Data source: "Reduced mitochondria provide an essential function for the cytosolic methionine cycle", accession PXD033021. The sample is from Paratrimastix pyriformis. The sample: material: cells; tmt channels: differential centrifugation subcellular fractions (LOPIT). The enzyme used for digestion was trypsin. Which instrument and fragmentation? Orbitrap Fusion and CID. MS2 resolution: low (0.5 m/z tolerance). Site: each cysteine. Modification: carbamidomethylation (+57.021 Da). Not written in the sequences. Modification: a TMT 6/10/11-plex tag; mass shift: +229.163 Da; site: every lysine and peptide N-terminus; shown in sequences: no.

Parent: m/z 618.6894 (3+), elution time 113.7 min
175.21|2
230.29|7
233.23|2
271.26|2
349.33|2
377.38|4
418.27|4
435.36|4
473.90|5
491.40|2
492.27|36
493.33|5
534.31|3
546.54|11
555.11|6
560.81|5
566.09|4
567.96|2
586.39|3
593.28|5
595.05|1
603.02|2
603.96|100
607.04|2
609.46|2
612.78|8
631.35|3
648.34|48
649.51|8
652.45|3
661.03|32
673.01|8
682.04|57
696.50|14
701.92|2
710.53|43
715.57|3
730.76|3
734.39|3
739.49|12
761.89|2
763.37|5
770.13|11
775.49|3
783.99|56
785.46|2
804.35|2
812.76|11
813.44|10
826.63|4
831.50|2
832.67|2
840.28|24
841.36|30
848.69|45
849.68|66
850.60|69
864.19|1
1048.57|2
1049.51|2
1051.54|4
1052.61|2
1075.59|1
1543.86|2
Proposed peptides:
1. FDEIKDNVFIR, 0.99
Modifications: only the fixed ones | Elemental formula: C80[13C]8H138N18[15N]2O23 | Theoretical neutral mass: 1853.0453 Da | Share of listed intensity explained: 59% | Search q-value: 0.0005 | Precursor neutral mass: 1853.046 Da
Labelled peaks:
ion	m/z
b6++	603.96
y9++	682.04
b9++	783.99
y5	648.34
b8++	710.53
b2	492.27
b7++	661.03
b10++	840.28
y10++	739.49
b5++	546.54
y5 isotope	649.51
prec-H2O+++	612.78
y9-H2O++	673.01
y7++	560.81
b2 isotope	493.33
a3	593.28
y6	763.37
b1	377.38
y3-NH3	418.27
y3	435.36
y5-NH3	631.35
b4	734.39
y4	534.31
y1	175.21